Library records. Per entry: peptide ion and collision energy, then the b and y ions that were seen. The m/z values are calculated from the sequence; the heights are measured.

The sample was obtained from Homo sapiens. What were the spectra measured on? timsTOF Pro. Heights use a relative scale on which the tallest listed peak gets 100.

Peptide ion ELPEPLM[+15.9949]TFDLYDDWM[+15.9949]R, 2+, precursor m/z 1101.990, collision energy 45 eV
<peaks>
322.154|31 (y2)
340.187|44 (b3)
469.229|69 (b4)
508.234|50 (y3)
623.261|85 (y4)
679.366|94 (b6)
738.288|100 (y5)
901.351|20 (y6)
927.449|42 (b8)
1014.435|34 (y7)
1074.518|23 (b9)
1129.462|41 (y8)
1189.545|51 (b10)
1276.530|32 (y9)
1524.613|34 (y11)
</peaks>

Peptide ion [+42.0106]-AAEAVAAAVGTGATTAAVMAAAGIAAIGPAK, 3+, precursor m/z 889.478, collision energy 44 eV
<peaks>
314.195|27 (y7++)
315.203|75 (y3)
372.224|77 (y4)
485.308|41 (y5)
556.345|54 (y6)
627.382|44 (y7)
697.352|45 (b8)
740.466|58 (y8)
797.488|64 (y9)
868.525|100 (y10)
939.562|17 (y11)
954.489|18 (b11)
1010.599|39 (y12)
1056.578|69 (y25++)
1082.548|46 (b13)
</peaks>

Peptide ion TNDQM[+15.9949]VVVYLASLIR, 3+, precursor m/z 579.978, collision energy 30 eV
<peaks>
331.125|25 (b3)
401.287|43 (y3)
459.183|53 (b4)
488.319|72 (y4)
517.324|23 (y9++)
559.356|100 (y5)
606.219|20 (b5)
672.440|60 (y6)
705.287|11 (b6)
804.356|10 (b7)
835.504|51 (y7)
903.424|14 (b8)
934.572|22 (y8)
1066.487|26 (b9)
</peaks>

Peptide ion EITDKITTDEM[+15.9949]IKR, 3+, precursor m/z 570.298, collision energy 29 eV
<peaks>
243.134|56 (b2)
282.170|55 (y4++)
303.214|99 (y2)
346.692|100 (y5++)
416.298|44 (y3)
459.209|22 (b4)
561.795|47 (y9++)
563.333|30 (y4)
587.304|48 (b5)
625.842|47 (y10++)
683.356|54 (y11++)
692.376|51 (y5)
700.388|47 (b6)
703.840|30 (b12++)
733.880|38 (y12++)
807.403|44 (y6)
908.451|78 (y7)
1009.498|37 (y8)
1122.582|34 (y9)
</peaks>

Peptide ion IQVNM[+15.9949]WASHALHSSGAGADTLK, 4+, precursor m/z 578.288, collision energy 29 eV
<peaks>
242.150|54 (b2)
341.218|34 (b3)
361.245|26 (y3)
453.730|40 (y10++)
522.259|66 (y11++)
602.297|39 (b5)
604.330|61 (y6)
614.320|42 (y13++)
682.849|100 (y14++)
726.365|55 (y15++)
732.389|58 (y8)
761.884|27 (y16++)
818.388|47 (b15++)
819.421|21 (y9)
854.924|42 (y17++)
906.453|8 (y10)
1043.512|8 (y11)
</peaks>

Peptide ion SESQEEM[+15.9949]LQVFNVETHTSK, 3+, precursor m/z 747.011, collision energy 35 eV
<peaks>
217.082|97 (b2)
304.114|100 (b3)
335.193|58 (y3)
401.209|72 (y7++)
432.173|37 (b4)
458.230|91 (y8++)
472.251|82 (y4)
531.764|93 (y9++)
561.215|44 (b5)
573.299|65 (y5)
581.299|36 (y10++)
645.328|90 (y11++)
690.258|63 (b6)
701.870|38 (y12++)
702.342|77 (y6)
775.388|71 (y13++)
801.410|48 (y7)
837.293|43 (b7)
839.909|82 (y14++)
904.430|65 (y15++)
915.453|11 (y8)
950.377|58 (b8)
968.459|67 (y16++)
1011.975|77 (y17++)
1062.521|60 (y9)
1078.436|31 (b9)
1161.590|24 (y10)
1289.648|66 (y11)
1402.733|51 (y12)
</peaks>

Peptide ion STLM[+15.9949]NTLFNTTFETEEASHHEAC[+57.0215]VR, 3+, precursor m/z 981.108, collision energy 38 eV
<peaks>
302.171|38 (b3)
449.206|35 (b4)
498.227|49 (y8++)
505.255|17 (y4)
533.746|35 (y9++)
563.249|24 (b5)
598.267|38 (y10++)
662.789|33 (y11++)
664.297|49 (b6)
713.312|29 (y12++)
771.357|26 (y6)
777.381|34 (b7)
851.368|24 (y14++)
901.892|33 (y15++)
908.416|7 (y7)
924.450|7 (b8)
952.416|54 (y16++)
995.448|15 (y8)
1009.437|43 (y17++)
1038.492|14 (b9)
1082.971|100 (y18++)
1139.513|27 (y19++)
1139.540|51 (b10)
1190.037|43 (y20++)
1195.527|6 (y10)
1240.588|7 (b11)
1247.059|20 (y21++)
1320.576|27 (y22++)
1324.570|7 (y11)
1334.568|22 (b23++)
1377.118|15 (y23++)
1516.699|24 (b13)
</peaks>

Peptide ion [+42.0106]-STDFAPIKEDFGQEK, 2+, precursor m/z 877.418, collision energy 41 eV
<peaks>
276.155|37 (y2)
346.124|76 (b3)
461.235|59 (y4)
493.193|100 (b4)
564.230|41 (b5)
608.304|66 (y5)
661.283|65 (b6)
723.331|62 (y6)
774.367|17 (b7)
852.373|50 (y7)
980.468|8 (y8)
1146.531|60 (b10)
1190.605|46 (y10)
1261.642|25 (y11)
1408.711|29 (y12)
</peaks>

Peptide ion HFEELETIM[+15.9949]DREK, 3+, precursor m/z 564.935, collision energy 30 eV
<peaks>
274.145|100 (y4++)
285.135|25 (b2)
404.205|43 (y6++)
414.177|67 (b3)
432.257|29 (y3)
543.220|55 (b4)
547.283|51 (y4)
575.792|51 (y9++)
656.304|28 (b5)
694.319|66 (y5)
778.369|71 (y12++)
785.346|12 (b6)
807.403|79 (y6)
886.394|10 (b7)
1037.493|29 (y8)
</peaks>

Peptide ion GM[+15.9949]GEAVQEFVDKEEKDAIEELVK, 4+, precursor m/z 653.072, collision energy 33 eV
<peaks>
462.165|49 (b5)
522.800|56 (y9++)
587.322|44 (y10++)
617.350|46 (y5)
715.891|51 (y12++)
730.435|39 (y6)
773.404|100 (y13++)
822.938|77 (y14++)
896.472|42 (y15++)
904.904|65 (b16++)
916.499|49 (y8)
1025.023|46 (y17++)
</peaks>

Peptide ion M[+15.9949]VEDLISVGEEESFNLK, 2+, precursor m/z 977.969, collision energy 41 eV
<peaks>
247.111|26 (b2)
374.240|25 (y3)
376.154|22 (b3)
491.181|39 (b4)
521.308|12 (y4)
604.265|100 (b5)
608.340|31 (y5)
717.349|42 (b6)
737.383|16 (y6)
804.381|52 (b7)
866.425|27 (y7)
903.449|26 (b8)
960.471|29 (b9)
995.468|11 (y8)
1052.490|58 (y9)
1089.513|35 (b10)
1151.558|14 (y10)
1238.590|39 (y11)
1351.674|10 (y12)
1579.785|23 (y14)
</peaks>

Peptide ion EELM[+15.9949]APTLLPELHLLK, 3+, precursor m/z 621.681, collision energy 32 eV
<peaks>
259.092|37 (b2)
372.177|44 (b3)
373.281|7 (y3)
425.263|81 (y7++)
481.805|29 (y8++)
510.340|38 (y4)
519.212|19 (b4)
588.871|26 (y10++)
590.249|29 (b5)
623.424|32 (y5)
672.916|29 (y12++)
687.302|25 (b6)
752.466|12 (y6)
788.349|31 (b7)
849.519|100 (y7)
867.497|45 (y15++)
901.434|33 (b8)
962.603|19 (y8)
1014.518|19 (b9)
1075.687|27 (y9)
1176.735|5 (y10)
1273.788|24 (y11)
</peaks>

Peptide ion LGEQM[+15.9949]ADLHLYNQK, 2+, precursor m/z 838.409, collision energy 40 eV
<peaks>
300.155|54 (b3)
389.214|100 (y3)
428.214|69 (b4)
552.278|72 (y4)
575.249|76 (b5)
646.286|28 (b6)
665.362|57 (y5)
761.313|14 (b7)
802.421|62 (y6)
874.398|49 (b8)
915.505|53 (y7)
1011.456|11 (b9)
1030.532|11 (y8)
1101.569|31 (y9)
1124.541|32 (b10)
1287.604|31 (b11)
1401.647|13 (b12)
</peaks>